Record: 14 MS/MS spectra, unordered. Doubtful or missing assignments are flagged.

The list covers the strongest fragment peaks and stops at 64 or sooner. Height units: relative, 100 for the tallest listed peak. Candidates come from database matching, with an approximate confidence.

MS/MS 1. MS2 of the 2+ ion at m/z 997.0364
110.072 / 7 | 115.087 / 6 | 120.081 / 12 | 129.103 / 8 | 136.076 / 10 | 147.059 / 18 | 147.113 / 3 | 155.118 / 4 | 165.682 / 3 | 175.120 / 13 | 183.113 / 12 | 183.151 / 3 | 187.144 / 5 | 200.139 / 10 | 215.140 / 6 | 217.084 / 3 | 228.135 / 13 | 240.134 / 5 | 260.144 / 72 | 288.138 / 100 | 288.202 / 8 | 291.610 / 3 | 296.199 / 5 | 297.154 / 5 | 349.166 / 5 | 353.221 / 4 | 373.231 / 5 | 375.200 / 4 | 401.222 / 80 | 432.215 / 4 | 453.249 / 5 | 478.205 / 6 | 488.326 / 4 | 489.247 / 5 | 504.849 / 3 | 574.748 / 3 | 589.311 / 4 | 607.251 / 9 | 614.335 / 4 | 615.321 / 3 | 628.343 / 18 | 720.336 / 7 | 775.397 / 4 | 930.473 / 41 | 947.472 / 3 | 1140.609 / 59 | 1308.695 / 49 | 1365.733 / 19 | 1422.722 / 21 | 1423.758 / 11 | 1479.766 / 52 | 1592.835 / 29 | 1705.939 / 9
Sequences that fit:
* C[+71.0371]ILLGGGPAPLPLLEEC[+71.0371]R (90%)
Organism: Bacillus subtilis
Fragment annotation: 147.06: a1; 175.12: y1; 228.14: int. LGG; 260.14: a2; 288.14: b2; 349.17: y2; 373.23: a3; 401.22: b3; 478.21: y3; 607.25: y4; 628.34: b6; 720.34: y5; 930.47: y7; 1140.61: y9; 1308.70: y11; 1365.73: y12; 1422.72: y13; 1479.77: y14; 1592.84: y15; 1705.94: y16

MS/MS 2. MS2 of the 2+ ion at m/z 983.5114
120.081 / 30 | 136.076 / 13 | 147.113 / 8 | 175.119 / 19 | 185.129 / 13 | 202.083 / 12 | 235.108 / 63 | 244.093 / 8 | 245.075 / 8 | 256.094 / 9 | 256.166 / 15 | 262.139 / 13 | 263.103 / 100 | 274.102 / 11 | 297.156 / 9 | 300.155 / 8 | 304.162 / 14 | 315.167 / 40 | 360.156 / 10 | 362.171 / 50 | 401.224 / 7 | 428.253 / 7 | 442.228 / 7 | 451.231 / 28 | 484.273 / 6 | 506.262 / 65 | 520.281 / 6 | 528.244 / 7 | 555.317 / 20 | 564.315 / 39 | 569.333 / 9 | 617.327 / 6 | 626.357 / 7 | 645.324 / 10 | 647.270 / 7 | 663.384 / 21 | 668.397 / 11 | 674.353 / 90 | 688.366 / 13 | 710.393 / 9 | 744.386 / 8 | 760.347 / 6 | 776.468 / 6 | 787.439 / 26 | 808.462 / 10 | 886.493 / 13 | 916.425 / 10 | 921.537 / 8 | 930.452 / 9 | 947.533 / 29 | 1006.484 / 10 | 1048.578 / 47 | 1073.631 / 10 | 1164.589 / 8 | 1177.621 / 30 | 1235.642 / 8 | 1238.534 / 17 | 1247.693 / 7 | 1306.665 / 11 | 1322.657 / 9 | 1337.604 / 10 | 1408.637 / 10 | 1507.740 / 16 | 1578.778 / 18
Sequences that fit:
* DSAFLNASLAAMQLMIAAK (55%)
* IRENIDELEGEIHGTLK (5%)
* something else (40%)
More than one sequence is compatible with the scan.
Fragment annotation for the leading candidate: 120.08: imm(F); 147.11: y1; 256.09: b3-H2O; 274.10: b3; 1247.69: y12

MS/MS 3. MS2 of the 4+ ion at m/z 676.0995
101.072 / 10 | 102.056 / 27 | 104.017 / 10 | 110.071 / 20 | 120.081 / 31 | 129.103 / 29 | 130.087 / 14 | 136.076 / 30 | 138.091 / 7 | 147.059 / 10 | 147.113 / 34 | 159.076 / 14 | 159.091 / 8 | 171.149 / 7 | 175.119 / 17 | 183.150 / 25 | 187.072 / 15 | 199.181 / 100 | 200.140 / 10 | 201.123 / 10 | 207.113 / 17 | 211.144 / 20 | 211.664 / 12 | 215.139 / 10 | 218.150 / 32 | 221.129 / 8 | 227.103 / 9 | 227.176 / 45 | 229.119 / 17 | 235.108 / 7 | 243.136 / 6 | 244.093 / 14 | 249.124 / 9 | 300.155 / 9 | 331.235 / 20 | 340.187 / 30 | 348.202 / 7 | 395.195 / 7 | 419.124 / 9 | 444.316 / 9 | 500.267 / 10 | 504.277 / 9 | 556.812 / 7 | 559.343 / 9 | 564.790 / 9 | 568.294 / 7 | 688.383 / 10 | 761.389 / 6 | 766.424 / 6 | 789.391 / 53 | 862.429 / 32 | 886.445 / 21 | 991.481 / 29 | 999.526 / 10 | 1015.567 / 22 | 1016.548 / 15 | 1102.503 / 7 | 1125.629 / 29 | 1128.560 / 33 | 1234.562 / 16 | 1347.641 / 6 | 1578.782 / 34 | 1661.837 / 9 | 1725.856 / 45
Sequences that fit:
* ILPLHPESGAPLELDQEC[+71.0371]EDLLAK (90%)
Organism: Bacillus subtilis
Fragment annotation: 101.07: imm(Q); 102.06: imm(E); 110.07: imm(H); 129.10: y1-H2O; 130.09: y1-NH3; 147.11: y1; 199.18: a2; 200.14: y2-H2O; 201.12: y2-NH3; 218.15: y2; 227.18: b2; 331.24: y3; 340.19: int. PLE; 348.20: int. PLH; 419.12: int. C[+71.0371]ED; 444.32: y4; 556.81: b11^2; 559.34: y5; 568.29: int. PLELD; 688.38: y6; 862.43: y7; 991.48: y8; 1015.57: b10; 1102.50: y9-NH3; 1234.56: y10; 1347.64: y11

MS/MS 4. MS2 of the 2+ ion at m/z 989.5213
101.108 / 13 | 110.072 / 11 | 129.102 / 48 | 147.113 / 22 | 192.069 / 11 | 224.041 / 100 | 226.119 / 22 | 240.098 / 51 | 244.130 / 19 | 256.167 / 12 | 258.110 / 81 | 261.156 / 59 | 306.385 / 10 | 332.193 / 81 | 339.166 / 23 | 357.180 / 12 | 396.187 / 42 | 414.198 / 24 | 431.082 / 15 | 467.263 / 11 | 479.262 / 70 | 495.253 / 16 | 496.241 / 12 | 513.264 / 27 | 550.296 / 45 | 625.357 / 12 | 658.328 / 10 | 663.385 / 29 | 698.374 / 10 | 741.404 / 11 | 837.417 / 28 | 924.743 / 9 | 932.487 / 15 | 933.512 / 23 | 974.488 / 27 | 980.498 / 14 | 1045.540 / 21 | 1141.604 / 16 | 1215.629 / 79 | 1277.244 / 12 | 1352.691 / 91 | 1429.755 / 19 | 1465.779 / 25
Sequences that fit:
* EQVGVIHGIAHC[+71.0371]IAFANK (90%)
Organism: Bacillus subtilis
Fragment annotation: 101.11: imm(K); 110.07: imm(H); 129.10: y1-H2O; 147.11: y1; 240.10: b2-H2O; 244.13: y2-NH3; 256.17: int. VGV; 258.11: b2; 261.16: y2; 332.19: y3; 339.17: b3-H2O; 357.18: b3; 396.19: b4-H2O; 414.20: b4; 467.26: b9^2; 479.26: y4; 495.25: b5-H2O; 496.24: b5-NH3; 513.26: b5; 550.30: y5; 658.33: b12^2; 663.39: y6; 837.42: y7; 933.51: b9; 974.49: y8; 1045.54: y9; 1141.60: b11; 1215.63: y11; 1352.69: y12; 1465.78: y13

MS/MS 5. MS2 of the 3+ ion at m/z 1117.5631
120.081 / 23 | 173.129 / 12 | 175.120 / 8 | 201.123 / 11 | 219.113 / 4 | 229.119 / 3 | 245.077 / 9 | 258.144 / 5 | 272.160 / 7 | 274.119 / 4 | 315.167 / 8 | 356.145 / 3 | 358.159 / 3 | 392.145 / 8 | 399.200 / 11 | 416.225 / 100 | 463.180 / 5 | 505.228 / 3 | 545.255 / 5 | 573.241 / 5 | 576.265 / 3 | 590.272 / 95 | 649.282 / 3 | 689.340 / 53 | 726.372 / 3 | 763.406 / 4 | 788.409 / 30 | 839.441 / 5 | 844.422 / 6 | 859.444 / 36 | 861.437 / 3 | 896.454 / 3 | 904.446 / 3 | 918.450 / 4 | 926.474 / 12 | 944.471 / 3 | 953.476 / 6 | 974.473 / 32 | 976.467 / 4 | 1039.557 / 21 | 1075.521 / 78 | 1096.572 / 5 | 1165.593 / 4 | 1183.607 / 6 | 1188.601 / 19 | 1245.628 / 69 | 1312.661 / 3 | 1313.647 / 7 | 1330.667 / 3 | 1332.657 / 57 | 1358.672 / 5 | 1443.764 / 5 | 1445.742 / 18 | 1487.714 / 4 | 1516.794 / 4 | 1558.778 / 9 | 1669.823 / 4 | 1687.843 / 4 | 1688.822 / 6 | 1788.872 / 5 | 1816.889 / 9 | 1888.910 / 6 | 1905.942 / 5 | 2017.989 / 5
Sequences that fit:
* TVNPITHYIGSFIDEFALSGITDAVVC[+71.0371]PGSR (90%)
Organism: Bacillus subtilis
Fragment annotation: 120.08: imm(F); 173.13: a2; 175.12: y1; 201.12: b2; 219.11: int. FA; 229.12: int. ID; 245.08: int. DE; 258.14: int. IGS; 272.16: int. ALS; 315.17: b3; 358.16: int. IDE; 392.15: int. DEF; 399.20: y4-NH3; 416.23: y4; 463.18: int. DEFA; 505.23: int. FIDE; 573.24: y5-NH3; 590.27: y5; 689.34: y6; 763.41: b7; 788.41: y7; 844.42: b15^2; 859.44: y8; 926.47: b8; 944.47: b17-H2O^2; 953.48: b17^2; 974.47: y9; 1039.56: b9; 1075.52: y10; 1096.57: b10; 1165.59: b11-H2O; 1183.61: b11; 1188.60: y11; 1245.63: y12; 1312.66: b12-H2O; 1313.65: b12-NH3; 1330.67: b12; 1332.66: y13; 1443.76: b13; 1445.74: y14; 1516.79: y15; 1558.78: b14; 1669.82: b15-H2O; 1687.84: b15; 1816.89: b16-H2O; 1888.91: b17-NH3; 1905.94: b17

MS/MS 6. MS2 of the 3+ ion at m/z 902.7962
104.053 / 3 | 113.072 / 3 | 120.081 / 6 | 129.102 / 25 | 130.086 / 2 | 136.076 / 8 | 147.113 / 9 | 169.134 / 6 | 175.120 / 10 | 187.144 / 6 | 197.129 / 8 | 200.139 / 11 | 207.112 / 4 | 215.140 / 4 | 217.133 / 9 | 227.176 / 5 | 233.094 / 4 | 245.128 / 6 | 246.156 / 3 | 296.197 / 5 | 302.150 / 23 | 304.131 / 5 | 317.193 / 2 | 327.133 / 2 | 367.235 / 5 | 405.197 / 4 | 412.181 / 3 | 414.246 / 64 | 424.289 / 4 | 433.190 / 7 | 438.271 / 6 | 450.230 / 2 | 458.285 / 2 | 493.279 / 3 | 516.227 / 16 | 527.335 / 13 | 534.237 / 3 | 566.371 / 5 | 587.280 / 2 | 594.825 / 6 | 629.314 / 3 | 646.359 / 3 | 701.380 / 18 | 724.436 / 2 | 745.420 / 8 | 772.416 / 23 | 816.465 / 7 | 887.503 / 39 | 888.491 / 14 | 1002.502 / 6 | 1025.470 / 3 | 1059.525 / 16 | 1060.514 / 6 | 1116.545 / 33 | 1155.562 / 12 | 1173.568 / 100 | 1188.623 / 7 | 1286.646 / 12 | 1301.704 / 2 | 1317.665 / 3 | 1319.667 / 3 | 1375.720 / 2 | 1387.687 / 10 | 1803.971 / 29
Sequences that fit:
* YSAKPVVAAPFGMTLGGGTEAC[+71.0371]LPAAR (90%)
Organism: Bacillus subtilis
Fragment annotation: 104.05: imm(M); 120.08: imm(F); 136.08: imm(Y); 169.13: int. PV-CO; 175.12: y1; 187.14: int. TL-CO; 197.13: int. PV; 200.14: int. AK; 215.14: int. TL; 217.13: int. PF-CO; 233.09: b2-H2O; 245.13: int. PF; 246.16: y2; 296.20: int. PVV; 302.15: int. PFG; 304.13: b3-H2O; 317.19: y3; 367.24: int. PVVA; 414.25: y4; 424.29: int. KPVV; 433.19: int. PFGM; 438.27: int. PVVAA; 450.23: b4; 527.34: y5; 534.24: int. PFGMT; 587.28: y12^2; 594.83: b12^2; 646.36: b6; 701.38: y6; 745.42: b7; 772.42: y7; 816.47: b8; 887.50: b9; 1002.50: y9; 1059.53: y10; 1116.55: y11; 1155.56: y12-H2O; 1173.57: y12; 1188.62: b12; 1286.65: y13; 1319.67: b13; 1387.69: y14

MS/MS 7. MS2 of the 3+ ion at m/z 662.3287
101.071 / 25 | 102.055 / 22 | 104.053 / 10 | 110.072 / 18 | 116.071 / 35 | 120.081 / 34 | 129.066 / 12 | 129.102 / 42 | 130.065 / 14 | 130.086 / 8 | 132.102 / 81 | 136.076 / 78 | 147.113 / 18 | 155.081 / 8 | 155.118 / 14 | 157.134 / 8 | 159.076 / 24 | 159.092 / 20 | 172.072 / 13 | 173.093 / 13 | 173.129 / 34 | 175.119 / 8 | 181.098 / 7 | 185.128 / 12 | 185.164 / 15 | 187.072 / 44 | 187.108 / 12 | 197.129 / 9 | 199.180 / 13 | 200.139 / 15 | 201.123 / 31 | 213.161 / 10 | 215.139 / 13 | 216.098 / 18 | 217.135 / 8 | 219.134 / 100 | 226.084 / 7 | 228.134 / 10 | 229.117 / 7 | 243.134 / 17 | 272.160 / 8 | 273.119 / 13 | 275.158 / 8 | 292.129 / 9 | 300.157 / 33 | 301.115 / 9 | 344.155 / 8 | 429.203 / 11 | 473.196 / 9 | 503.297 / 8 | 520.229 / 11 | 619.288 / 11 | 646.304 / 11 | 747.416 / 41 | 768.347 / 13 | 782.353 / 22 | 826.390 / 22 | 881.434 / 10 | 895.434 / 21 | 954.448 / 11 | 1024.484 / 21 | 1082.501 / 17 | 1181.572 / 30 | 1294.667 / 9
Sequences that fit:
* KSFNWYQQVIATNGESL (45%)
* KSFNWYQQVIATNGESI (45%)
Mass alone cannot separate the I and L versions.
Fragment annotation for the leading candidate: 101.07: imm(Q); 102.06: imm(E); 120.08: imm(F); 132.10: y1; 136.08: imm(Y); 159.09: imm(W); 201.12: y2-H2O; 219.13: y2; 273.12: int. TNG; 301.12: int. NGE; 344.16: int. ATNG; 646.30: b5-NH3; 826.39: b6; 954.45: b7; 1082.50: b8; 1181.57: b9; 1294.67: b10

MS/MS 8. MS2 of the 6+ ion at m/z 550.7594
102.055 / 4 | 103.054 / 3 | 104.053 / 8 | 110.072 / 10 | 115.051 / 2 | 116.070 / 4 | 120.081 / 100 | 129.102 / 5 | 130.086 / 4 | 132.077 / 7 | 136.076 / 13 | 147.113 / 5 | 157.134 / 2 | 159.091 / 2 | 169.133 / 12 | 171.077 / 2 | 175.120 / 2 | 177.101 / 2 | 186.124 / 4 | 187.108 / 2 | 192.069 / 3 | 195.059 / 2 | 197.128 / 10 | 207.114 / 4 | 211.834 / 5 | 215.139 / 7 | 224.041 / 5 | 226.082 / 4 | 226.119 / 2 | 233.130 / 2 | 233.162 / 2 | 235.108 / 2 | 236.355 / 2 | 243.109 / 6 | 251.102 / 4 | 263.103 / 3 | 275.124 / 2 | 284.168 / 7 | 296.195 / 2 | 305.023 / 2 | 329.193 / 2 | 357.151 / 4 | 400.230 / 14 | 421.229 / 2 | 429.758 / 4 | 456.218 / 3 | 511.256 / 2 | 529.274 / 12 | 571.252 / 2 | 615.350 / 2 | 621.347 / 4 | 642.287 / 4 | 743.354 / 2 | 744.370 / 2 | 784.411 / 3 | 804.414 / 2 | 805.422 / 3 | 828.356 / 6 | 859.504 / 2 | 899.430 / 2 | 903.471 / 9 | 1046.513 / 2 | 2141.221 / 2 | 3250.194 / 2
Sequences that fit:
* NQNVFVQHYIDGKEEMSSFFDYSIHHK (90%)
Formula: C149H211N39O45S | Calculated mass: 3298.5142 Da | Explained intensity: 58% | Organism: Bacillus subtilis
Fragment annotation: 102.06: imm(E); 104.05: imm(M); 110.07: imm(H); 120.08: imm(F); 129.10: y1-H2O; 130.09: y1-NH3; 136.08: imm(Y); 147.11: y1; 186.12: int. GK; 207.11: int. SF-CO; 226.08: b2-NH3; 235.11: int. SF; 243.11: b2; 251.10: int. YS; 263.10: int. FD; 275.12: int. HH; 284.17: y2; 357.15: b3; 421.23: y3; 456.22: b4; 621.35: y5; 784.41: y6; 899.43: y7; 1046.51: y8

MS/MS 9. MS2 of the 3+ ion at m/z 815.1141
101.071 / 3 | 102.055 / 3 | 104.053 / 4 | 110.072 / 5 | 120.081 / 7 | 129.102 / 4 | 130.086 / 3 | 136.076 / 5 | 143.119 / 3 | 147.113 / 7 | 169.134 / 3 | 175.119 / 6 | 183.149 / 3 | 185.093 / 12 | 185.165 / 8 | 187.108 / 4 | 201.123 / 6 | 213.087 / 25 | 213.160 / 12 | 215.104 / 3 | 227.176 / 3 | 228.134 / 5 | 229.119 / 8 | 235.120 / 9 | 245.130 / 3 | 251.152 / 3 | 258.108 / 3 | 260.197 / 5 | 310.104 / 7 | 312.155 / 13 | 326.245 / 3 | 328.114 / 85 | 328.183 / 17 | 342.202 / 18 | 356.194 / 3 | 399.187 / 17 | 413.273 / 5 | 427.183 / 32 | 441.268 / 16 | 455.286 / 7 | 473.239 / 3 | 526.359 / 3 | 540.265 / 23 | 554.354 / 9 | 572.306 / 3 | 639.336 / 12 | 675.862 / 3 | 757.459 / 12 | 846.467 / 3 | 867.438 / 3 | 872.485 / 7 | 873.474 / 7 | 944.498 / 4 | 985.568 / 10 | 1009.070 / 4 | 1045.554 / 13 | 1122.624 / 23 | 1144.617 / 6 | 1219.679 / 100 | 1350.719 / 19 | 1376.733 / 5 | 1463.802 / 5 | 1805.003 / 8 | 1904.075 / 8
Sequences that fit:
* DPDVLVLDIIMPHLDGLAVLER (99%)
Formula: C110H183N27O33S | Calculated mass: 2442.3192 Da | Explained intensity: 81% | Organism: Bacillus subtilis
Fragment annotation: 102.06: imm(E); 104.05: imm(M); 110.07: imm(H); 175.12: y1; 185.09: a2; 185.17: int. VL-CO; 187.11: int. DV-CO; 201.12: int. LD-CO; 213.09: b2; 213.16: int. VL; 215.10: int. DV; 227.18: int. II; 229.12: int. LD; 235.12: int. PH; 245.13: int. IM; 251.15: int. HL; 310.10: b3-H2O; 312.16: int. PDV; 326.25: int. LVL; 328.11: b3; 342.20: int. LDI; 399.19: a4; 427.18: b4; 441.27: int. LVLD; 455.29: int. LDII; 540.27: b5; 639.34: b6; 675.86: y12^2; 757.46: y7; 846.47: y15^2; 867.44: b8; 872.49: y8; 985.57: y9; 1009.07: y18^2; 1122.62: y10; 1219.68: y11; 1350.72: y12; 1463.80: y13; 1805.00: y16; 1904.08: y17

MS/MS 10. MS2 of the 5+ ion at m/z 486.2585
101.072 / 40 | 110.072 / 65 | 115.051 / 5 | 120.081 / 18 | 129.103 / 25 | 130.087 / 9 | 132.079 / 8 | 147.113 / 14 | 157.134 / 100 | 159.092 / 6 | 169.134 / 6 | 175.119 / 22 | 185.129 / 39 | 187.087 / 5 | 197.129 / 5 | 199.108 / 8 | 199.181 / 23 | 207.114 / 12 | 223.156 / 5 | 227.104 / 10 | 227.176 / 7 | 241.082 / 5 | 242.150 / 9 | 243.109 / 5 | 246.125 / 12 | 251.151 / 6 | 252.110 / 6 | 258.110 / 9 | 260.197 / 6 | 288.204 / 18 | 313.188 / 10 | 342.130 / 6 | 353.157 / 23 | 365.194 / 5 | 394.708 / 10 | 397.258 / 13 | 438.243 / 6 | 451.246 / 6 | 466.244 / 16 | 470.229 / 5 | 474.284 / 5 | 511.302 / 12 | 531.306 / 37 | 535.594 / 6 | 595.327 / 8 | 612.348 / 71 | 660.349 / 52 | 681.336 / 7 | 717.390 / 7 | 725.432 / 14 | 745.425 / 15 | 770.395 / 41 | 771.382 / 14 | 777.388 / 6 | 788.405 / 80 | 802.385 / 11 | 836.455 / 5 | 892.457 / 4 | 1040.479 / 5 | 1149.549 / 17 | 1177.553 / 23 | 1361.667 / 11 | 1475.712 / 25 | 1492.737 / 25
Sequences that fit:
* VPEDKIEVDNHIANQITNHIK (90%)
Formula: C105H171N31O35 | Calculated mass: 2426.2554 Da | Explained intensity: 32% | Organism: Bacillus subtilis
Fragment annotation: 101.07: imm(Q); 110.07: imm(H); 129.10: y1-H2O; 130.09: y1-NH3; 147.11: y1; 169.13: a2; 197.13: b2; 260.20: y2; 342.13: int. PED; 353.16: int. TNH; 365.19: int. NHI; 397.26: y3; 466.24: int. ITNH; 470.23: int. PEDK; 511.30: y4; 595.33: y5-NH3; 612.35: y5; 725.43: y6; 836.46: y7-NH3

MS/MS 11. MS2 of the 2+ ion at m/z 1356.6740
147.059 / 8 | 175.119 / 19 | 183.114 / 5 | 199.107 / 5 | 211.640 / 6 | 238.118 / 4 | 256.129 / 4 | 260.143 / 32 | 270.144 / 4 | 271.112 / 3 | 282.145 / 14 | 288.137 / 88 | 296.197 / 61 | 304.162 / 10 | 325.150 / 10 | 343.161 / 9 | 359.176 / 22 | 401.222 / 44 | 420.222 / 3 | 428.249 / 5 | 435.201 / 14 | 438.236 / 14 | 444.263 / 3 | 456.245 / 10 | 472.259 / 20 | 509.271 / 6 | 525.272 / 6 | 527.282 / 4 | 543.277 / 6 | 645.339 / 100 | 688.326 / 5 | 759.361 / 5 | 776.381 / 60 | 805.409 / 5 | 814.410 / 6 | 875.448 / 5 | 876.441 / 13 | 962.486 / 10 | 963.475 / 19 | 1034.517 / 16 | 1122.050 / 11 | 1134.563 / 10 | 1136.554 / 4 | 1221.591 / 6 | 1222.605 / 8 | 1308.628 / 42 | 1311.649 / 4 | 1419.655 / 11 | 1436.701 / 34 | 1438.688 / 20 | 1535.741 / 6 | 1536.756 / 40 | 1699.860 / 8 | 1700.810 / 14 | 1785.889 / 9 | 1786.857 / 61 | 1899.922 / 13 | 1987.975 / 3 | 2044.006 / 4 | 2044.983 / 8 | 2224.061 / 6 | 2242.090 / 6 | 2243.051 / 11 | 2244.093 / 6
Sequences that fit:
* LC[+71.0371]IAPTGSISYVQSSTASVMPIMER (90%)
Organism: Bacillus subtilis
Fragment annotation: 175.12: y1; 199.11: int. PT; 238.12: int. PTG-H2O; 256.13: int. PTG; 260.14: a2; 270.14: int. APT; 288.14: b2; 304.16: y2; 343.16: int. PTGS; 359.18: int. C[+71.0371]IA; 401.22: b3; 435.20: y3; 444.26: a4; 456.25: int. PTGSI; 472.26: b4; 543.28: int. PTGSIS; 645.34: y5; 759.36: y6-NH3; 776.38: y6; 814.41: b8; 875.45: y7; 962.49: y8; 1134.56: y10; 1221.59: y11; 1308.63: y12; 1419.66: y13-NH3; 1436.70: y13; 1535.74: y14; 2224.06: y21-NH3

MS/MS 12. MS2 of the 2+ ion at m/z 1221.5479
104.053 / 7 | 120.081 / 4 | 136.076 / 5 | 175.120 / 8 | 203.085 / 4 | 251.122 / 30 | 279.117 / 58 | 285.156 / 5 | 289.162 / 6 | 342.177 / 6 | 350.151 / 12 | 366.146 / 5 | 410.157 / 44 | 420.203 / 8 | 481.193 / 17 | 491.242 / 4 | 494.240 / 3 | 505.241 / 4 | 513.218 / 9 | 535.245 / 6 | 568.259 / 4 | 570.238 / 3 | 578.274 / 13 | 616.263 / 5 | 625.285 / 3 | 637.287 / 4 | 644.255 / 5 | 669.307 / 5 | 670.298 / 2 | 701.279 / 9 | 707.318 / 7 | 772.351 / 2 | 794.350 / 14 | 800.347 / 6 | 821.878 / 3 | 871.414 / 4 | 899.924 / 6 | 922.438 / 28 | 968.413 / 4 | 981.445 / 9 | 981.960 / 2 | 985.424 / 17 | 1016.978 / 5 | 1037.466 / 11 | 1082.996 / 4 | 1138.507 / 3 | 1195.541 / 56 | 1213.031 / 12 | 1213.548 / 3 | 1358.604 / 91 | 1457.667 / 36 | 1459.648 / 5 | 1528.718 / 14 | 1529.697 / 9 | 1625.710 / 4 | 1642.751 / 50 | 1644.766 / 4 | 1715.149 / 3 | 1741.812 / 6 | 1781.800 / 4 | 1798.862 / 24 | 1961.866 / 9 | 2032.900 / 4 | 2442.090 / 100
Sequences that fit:
* MFMAYGVNAVYGTDKSESAMNR (99%)
Formula: C104H160N28O34S3 | Calculated mass: 2441.0814 Da | Explained intensity: 92% | Organism: Bacillus subtilis
Fragment annotation: 104.05: imm(M); 120.08: imm(F); 136.08: imm(Y); 175.12: y1; 203.09: int. MA; 251.12: a2; 279.12: b2; 285.16: int. VNA; 289.16: y2; 342.18: int. GVNA; 350.15: int. FMA; 366.15: int. MAY; 410.16: b3; 420.20: y3; 481.19: b4; 491.24: y4; 513.22: int. FMAY; 578.27: y5; 616.26: a5; 644.26: b5; 701.28: b6; 707.32: y6; 772.35: a7; 794.35: y7; 800.35: b7; 821.88: y15^2; 871.41: y16^2; 899.92: y17^2; 922.44: y8; 968.41: b9-NH3; 981.45: y18^2; 985.42: b9; 1016.98: y19^2; 1037.47: y9; 1138.51: y10; 1195.54: y11; 1213.03: precursor-NH3^2; 1358.60: y12; 1457.67: y13; 1528.72: y14; 1625.71: y15-NH3; 1642.75: y15; 1741.81: y16; 1781.80: y17-NH3; 1798.86: y17; 1961.87: y18; 2442.09: precursor

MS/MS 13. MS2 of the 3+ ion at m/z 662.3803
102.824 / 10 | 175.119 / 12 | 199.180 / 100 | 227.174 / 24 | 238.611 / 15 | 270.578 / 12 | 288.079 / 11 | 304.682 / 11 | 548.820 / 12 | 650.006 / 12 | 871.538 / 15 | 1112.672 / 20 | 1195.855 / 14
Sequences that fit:
* IITTSDEILQELVNLKR (90%)
Formula: C87H153N23O29 | Calculated mass: 1984.1205 Da | Explained intensity: 64% | Organism: Bacillus subtilis
Fragment annotation: 175.12: y1; 199.18: a2; 227.17: b2; 871.54: y7; 1112.67: y9

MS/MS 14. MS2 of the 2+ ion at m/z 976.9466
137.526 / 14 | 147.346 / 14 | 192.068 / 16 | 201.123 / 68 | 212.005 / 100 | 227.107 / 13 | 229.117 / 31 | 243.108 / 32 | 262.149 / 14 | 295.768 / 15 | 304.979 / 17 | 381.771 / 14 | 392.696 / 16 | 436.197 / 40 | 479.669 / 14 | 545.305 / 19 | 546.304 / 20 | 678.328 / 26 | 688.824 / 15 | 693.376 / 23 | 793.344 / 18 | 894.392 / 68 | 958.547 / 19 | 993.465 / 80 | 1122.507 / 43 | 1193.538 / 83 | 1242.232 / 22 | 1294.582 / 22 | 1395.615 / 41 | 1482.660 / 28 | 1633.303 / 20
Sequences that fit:
* DIGGQSTTAEVTDEIC[+71.0371]SR (90%)
Organism: Bacillus subtilis
Fragment annotation: 201.12: a2; 229.12: b2; 243.11: int. GGQ; 262.15: y2; 436.20: y3; 678.33: y5; 793.34: y6; 894.39: y7; 993.47: y8; 1122.51: y9; 1193.54: y10; 1294.58: y11; 1395.62: y12; 1482.66: y13

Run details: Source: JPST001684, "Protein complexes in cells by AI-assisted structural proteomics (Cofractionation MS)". The sample derives from Bacillus subtilis subsp. subtilis str. 168. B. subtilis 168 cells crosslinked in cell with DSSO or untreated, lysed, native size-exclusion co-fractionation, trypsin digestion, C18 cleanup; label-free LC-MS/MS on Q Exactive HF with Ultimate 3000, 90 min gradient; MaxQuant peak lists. The proteins underwent trypsin digestion.